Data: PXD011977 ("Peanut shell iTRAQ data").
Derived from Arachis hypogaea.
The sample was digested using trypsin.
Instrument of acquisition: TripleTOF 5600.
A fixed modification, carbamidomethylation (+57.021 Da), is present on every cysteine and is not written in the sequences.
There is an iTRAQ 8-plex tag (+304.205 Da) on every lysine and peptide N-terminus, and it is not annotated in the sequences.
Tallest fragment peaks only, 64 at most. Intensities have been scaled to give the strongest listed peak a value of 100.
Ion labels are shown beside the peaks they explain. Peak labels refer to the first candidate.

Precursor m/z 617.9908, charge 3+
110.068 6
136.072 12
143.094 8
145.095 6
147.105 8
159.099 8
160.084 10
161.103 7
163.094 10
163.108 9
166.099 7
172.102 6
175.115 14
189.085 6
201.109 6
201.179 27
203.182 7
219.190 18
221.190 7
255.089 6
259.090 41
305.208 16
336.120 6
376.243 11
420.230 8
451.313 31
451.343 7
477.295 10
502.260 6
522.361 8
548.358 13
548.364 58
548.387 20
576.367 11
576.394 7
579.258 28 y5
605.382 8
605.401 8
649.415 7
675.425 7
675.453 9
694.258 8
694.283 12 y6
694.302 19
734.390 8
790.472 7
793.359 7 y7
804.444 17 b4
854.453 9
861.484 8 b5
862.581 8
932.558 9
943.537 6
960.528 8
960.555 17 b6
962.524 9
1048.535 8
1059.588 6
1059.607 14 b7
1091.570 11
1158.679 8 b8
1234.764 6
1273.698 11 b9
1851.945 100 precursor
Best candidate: DRIDGVVVN(+0.98)GSMER
Confidence: 0.65